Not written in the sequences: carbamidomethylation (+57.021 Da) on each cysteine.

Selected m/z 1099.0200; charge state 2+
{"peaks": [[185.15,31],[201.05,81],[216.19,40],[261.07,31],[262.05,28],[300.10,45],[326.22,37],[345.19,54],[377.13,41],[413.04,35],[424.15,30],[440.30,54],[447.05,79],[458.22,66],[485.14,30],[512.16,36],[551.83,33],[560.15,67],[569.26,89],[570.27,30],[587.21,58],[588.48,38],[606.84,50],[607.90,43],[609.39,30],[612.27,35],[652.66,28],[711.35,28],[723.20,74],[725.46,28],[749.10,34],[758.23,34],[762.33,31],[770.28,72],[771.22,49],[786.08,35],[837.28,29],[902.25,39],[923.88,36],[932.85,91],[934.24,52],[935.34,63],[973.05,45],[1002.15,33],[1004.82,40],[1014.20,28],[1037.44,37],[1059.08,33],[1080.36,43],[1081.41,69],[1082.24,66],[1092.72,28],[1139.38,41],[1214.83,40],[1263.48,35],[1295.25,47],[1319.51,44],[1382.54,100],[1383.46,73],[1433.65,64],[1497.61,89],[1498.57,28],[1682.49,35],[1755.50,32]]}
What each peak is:
261.07	y2
447.05	y4
560.15	y5
723.20	y6
837.28	y7
1037.44	y9
1382.54	y12
1497.61	y13
458.22	b4
587.21	b5
1383.46	y12 iso1
1498.57	y13 iso1
Putative peptide: EITNEIDPTM[Oxidation]SINYLGENK
Est. probability: 99%
Other possibilities: none found
PTMs: oxidation on M10
Elemental formula: C93H149N23O36S
Calculated mass: 2196.0256 Da
Matched intensity: 25%
Source protein: Multifunctional fusion protein (secD, E8RKA1)
Taxon: Filifactor alocis

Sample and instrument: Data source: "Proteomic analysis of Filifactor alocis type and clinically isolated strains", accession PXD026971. Sample organism: Filifactor alocis. The sample: material: cells; medium: fastidious anaerobe agar; time: 3 days; extract: tryptic digest (PreOmics iST). Protein cleavage by trypsin. Which instrument and fragmentation? Orbitrap Fusion and HCD. Fragment masses are of low resolution, good to about 0.5 m/z.